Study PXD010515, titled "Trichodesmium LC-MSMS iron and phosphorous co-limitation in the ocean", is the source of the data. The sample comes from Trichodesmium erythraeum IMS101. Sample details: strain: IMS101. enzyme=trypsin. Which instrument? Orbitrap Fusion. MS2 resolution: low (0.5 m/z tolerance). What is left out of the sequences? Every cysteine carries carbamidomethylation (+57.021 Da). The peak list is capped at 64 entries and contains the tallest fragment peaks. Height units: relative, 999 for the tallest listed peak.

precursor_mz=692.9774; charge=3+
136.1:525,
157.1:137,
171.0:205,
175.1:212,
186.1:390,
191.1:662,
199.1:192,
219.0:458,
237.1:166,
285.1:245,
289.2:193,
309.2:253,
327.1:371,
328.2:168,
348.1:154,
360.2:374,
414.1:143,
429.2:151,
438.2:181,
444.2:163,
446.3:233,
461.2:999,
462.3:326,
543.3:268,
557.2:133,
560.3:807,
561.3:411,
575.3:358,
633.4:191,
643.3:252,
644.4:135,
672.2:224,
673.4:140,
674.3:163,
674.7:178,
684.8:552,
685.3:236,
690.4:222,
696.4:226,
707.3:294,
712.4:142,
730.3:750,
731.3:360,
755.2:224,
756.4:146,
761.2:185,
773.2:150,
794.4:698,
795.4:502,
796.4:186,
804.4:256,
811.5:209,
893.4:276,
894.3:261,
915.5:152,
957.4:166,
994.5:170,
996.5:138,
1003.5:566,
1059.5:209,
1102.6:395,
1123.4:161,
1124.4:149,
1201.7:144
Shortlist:
* AFEPTQSEETYSM(+15.99)VTANR: secure
Modified residues: oxidation on M13
Molecular formula: C87H133N23O34S
Share of listed intensity explained: 42%
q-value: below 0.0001
Precursor neutral mass: 2075.910 Da
Matched peaks: 461.2 is y4, 560.3 is y5, 794.4 is y7, 191.1 is a2, 1003.5 is y17++, 136.1 is imm Y, 219.0 is b2, 360.2 is y3, 462.3 is y4 iso1, 707.3 is y6, 543.3 is y5-NH3, 175.1 is y1, 289.2 is y2, 633.4 is b11-H2O++, 761.2 is b7, 994.5 is y17-H2O++, 957.4 is y8, 444.2 is y4-NH3, 674.3 is b6, 348.1 is b3, 157.1 is y1-H2O